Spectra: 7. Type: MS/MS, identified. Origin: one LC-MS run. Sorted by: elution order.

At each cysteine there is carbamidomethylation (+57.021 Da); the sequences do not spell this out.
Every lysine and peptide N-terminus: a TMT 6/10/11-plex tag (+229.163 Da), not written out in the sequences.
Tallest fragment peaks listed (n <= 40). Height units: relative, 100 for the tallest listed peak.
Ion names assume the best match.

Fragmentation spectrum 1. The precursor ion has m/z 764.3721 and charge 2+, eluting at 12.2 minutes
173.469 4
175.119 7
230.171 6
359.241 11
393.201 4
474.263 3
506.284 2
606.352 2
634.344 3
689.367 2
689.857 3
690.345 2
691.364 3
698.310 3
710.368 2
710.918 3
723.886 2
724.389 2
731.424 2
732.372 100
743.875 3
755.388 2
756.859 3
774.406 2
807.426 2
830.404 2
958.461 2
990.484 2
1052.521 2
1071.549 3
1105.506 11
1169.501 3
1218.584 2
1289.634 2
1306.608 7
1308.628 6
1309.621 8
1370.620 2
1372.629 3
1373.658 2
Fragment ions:
* 175.119 = y1
* 359.241 = y3
* 474.263 = y4
* 690.345 = y6
* 393.201 = b1
* 506.284 = b2
* 634.344 = b3
* 691.364 = b4
* 1169.501 = b8
* 830.404 = y8-64
* 958.461 = y9-64
* 1071.549 = y10-64
* 774.406 = b5-64
* 1105.506 = b8-64
* 1218.584 = b9-64
* 606.352 = a3
* 732.372 = precursor-64^2
* 230.171 = whole tag
Ranking:
1. M[Dioxidation]LQGM[Oxidation]SEDLAR: 0.90

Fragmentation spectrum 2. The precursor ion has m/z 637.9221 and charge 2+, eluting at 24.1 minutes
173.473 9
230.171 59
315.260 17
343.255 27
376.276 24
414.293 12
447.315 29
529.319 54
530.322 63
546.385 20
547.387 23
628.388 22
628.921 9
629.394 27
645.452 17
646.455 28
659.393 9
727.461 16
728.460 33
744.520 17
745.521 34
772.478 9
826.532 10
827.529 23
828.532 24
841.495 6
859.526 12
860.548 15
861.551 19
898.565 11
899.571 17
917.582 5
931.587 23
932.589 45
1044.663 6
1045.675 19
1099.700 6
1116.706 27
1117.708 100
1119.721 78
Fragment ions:
* 376.276 = y1
* 447.315 = y2
* 546.385 = y3
* 645.452 = y4
* 744.520 = y5
* 343.255 = b1
* 414.293 = b2
* 529.319 = b3
* 628.388 = b4
* 727.461 = b5
* 826.532 = b6
* 315.260 = a1
* 230.171 = whole tag
* 530.322 = b3 iso1
* 547.387 = y3 iso1
* 629.394 = b4 iso1
* 646.455 = y4 iso1
* 728.460 = b5 iso1
* 745.521 = y5 iso1
* 827.529 = b6 iso1
* 828.532 = b6 iso2
Ranking:
1. LADVVVAK with an M+2 precursor: 0.99

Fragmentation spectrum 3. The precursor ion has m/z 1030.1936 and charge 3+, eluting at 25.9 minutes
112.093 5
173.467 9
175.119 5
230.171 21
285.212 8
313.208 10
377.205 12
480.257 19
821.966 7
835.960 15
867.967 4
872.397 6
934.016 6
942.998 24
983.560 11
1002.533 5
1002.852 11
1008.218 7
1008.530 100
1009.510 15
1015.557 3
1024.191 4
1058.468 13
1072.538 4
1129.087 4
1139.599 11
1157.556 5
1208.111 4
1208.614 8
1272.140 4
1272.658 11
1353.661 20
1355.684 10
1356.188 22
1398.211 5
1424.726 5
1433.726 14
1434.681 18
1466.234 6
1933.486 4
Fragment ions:
* 175.119 = y1
* 480.257 = y4
* 872.397 = y7
* 1058.468 = y8
* 1157.556 = y9
* 1353.661 = y11
* 942.998 = y14^2
* 1072.538 = y17^2
* 1129.087 = y18^2
* 1208.111 = y20^2
* 1272.140 = y21^2
* 1356.188 = y23^2
* 377.205 = b1
* 867.967 = b13^2
* 1015.557 = b16^2
* 1139.599 = b10-64
* 1008.530 = precursor-64^3
* 1024.191 = precursor-17^3
* 230.171 = whole tag
* 1208.614 = y20^2 iso1
Ranking:
1. M[Oxidation]PAQGTLSGDSSKPVVWYNDASFR with an M+1 precursor: 0.99

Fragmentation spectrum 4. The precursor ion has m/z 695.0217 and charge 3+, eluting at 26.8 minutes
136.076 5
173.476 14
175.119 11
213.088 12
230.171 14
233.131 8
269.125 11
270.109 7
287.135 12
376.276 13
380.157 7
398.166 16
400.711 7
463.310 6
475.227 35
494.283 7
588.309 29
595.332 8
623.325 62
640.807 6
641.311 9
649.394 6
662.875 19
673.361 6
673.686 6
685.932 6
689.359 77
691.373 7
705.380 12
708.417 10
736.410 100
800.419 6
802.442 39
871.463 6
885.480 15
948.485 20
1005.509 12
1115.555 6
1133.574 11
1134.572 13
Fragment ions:
* 175.119 = y1
* 475.227 = y4
* 588.309 = y5
* 689.359 = y6
* 802.442 = y7
* 494.283 = b2
* 623.325 = b3
* 736.410 = b4
* 948.485 = b6
* 1005.509 = b7
* 1133.574 = b8
* 287.135 = y2-17
* 885.480 = y8-64
* 1115.555 = b8-18
* 595.332 = a3
* 708.417 = a4
* 213.088 = int PD
* 270.109 = int PDG
* 398.166 = int PDGQ
* 136.076 = imm Y
* 230.171 = whole tag
* 1134.572 = b8 iso1
Ranking:
1. TYELPDGQM[Oxidation]ITIGNER with an M+1 precursor: 0.99

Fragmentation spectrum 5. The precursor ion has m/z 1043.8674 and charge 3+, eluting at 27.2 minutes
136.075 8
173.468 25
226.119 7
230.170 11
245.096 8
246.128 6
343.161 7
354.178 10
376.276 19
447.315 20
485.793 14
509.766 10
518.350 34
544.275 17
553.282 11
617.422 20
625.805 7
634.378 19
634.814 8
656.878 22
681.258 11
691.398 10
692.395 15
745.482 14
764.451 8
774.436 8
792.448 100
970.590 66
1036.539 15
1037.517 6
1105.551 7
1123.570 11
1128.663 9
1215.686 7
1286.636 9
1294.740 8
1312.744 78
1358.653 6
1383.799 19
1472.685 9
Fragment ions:
* 376.276 = y1
* 447.315 = y2
* 518.350 = y3
* 617.422 = y4
* 745.482 = y5
* 970.590 = y7
* 485.793 = y7^2
* 1128.663 = y9
* 1215.686 = y10
* 1312.744 = y11
* 656.878 = y11^2
* 1383.799 = y12
* 692.395 = y12^2
* 634.378 = b4
* 691.398 = b5
* 792.448 = b6
* 1036.539 = b8
* 1123.570 = b9
* 1286.636 = b10
* 1472.685 = b12
* 1294.740 = y11-18
* 774.436 = b6-18
* 1105.551 = b9-18
* 764.451 = a6
* 226.119 = int PQ
* 245.096 = int PM[Oxidation]
* 343.161 = int PSGT
* 354.178 = int PQQ
* 681.258 = int PM[Oxidation]SYAD
* 136.075 = imm Y
* 230.170 = whole tag
Ranking:
1. VSFAGTPM[Oxidation]SYADCIAPSGTPQQVAAK with an M+1 precursor: 0.85
2. VSFAGTP[Oxidation]MSYADCIAPSGTPQQVAAK with an M+1 precursor: 0.15
Same sequence; the site is what is uncertain.

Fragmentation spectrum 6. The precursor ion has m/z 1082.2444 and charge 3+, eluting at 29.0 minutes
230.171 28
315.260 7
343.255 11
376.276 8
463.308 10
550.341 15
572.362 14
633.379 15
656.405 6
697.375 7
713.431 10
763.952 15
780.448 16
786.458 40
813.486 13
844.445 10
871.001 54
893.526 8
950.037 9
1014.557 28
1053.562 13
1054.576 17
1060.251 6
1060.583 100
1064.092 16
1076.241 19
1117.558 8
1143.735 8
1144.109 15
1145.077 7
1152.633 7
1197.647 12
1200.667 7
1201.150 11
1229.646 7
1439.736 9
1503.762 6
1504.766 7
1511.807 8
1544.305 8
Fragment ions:
* 376.276 = y1
* 463.308 = y2
* 550.341 = y3
* 697.375 = y4
* 844.445 = y5
* 1117.558 = y7
* 1229.646 = y18^2
* 343.255 = b1
* 786.458 = b5
* 572.362 = b6^2
* 656.405 = b8^2
* 713.431 = b9^2
* 763.952 = b10^2
* 813.486 = b11^2
* 871.001 = b12^2
* 950.037 = b14^2
* 1014.557 = b15^2
* 1064.092 = b16^2
* 1144.109 = b17^2
* 633.379 = y4-64
* 780.448 = y5-64
* 893.526 = y6-64
* 1053.562 = y7-64
* 1152.633 = y8-64
* 1439.736 = y11-64
* 1197.647 = y18-64^2
* 315.260 = a1
* 1060.583 = precursor-64^3
* 1076.241 = precursor-17^3
* 230.171 = whole tag
Ranking:
1. ITNIDKPANTVDGTEVCLFM[Oxidation]SSK with an M+1 precursor: 0.99

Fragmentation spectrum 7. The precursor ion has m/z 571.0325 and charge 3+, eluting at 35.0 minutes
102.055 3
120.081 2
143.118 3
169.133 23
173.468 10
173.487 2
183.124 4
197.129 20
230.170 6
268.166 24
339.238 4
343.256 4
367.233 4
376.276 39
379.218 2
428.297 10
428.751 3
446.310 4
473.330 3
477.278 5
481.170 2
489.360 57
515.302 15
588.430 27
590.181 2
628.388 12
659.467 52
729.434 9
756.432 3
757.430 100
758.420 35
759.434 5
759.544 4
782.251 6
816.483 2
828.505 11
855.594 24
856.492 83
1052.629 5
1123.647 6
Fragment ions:
* 376.276 = y1
* 489.360 = y2
* 588.430 = y3
* 659.467 = y4
* 855.594 = y6
* 428.297 = y6^2
* 343.256 = b1
* 515.302 = b3
* 628.388 = b4
* 757.430 = b5
* 856.492 = b6
* 1052.629 = b8
* 1123.647 = b9
* 729.434 = a5
* 828.505 = a6
* 169.133 = int VP-28
* 197.129 = int VP
* 268.166 = int PVA
* 367.233 = int VPVA
* 102.055 = imm E
* 230.170 = whole tag
Ranking:
1. LGDLEVPVAVLK: 0.99

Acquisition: Organism(s): Chlamydomonas reinhardtii. Recorded for this sample: material: extracellular vesicles from culture medium. Digestion: trypsin. Fragmentation by HCD; spectra measured on Orbitrap Fusion.